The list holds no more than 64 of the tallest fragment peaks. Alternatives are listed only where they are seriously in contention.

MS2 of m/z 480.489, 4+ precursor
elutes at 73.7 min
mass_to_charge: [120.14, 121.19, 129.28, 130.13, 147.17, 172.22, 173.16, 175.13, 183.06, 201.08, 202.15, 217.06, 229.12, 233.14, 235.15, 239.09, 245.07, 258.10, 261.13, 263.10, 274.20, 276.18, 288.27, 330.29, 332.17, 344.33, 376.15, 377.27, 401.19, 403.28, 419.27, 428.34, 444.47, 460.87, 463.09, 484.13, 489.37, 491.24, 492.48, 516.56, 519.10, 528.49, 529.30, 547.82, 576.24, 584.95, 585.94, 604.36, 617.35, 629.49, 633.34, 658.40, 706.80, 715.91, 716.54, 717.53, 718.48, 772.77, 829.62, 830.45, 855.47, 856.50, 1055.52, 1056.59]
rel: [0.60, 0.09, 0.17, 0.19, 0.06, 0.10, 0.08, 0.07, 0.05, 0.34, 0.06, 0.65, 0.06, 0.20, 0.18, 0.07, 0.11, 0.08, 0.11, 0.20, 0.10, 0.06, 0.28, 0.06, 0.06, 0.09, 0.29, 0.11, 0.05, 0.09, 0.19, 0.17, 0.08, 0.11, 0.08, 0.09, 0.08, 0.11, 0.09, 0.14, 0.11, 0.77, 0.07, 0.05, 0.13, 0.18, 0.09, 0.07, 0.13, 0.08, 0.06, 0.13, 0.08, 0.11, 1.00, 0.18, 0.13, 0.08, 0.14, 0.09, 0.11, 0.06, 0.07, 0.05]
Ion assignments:
147.17,y1 +K
276.18,y2 +E
617.35,y5 +HGF
855.47,y7 +HT
428.34,y7(2+)
1055.52,y9 +AE
528.49,y9(2+)
584.95,y10(2+) +I
658.40,y11(2+) +F
715.91,y12(2+) +D
772.77,y13(2+) +I
261.13,b2 +IF
376.15,b3 +D
489.37,b4 +I
604.36,b5 +D
130.13,y1-17
258.10,y2-18
233.14,a2
120.14,Imm-F
856.50,y7 isotope
1056.59,y9 isotope
Matches:
1. IFDIDFIAEHTHGFEK (99%)
Modifications: none | Elemental formula: C90H127N21O26 | Calculated monoisotopic mass: 1917.9261 Da | Share of listed intensity explained: 37% | Bond coverage: 10 of 15 | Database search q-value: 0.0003 | From protein: Oxidoreductase alpha (Molybdopterin) subunit (Mchl_3184, B7KSZ2) | Protein positions: 312-327 | Order not shown by the fragments: I1-F2, A8-E9, H10-T11, H12-F14

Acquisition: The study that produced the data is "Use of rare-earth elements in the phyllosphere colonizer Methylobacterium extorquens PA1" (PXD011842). Sample species: Methylorubrum extorquens PA1. Sample details: strain: PA1; material: bacterial cells. Protease for the digest: trypsin. MS/MS on Orbitrap Fusion, fragmentation by HCD. Low-resolution MS/MS; allow 0.5 m/z on fragment masses.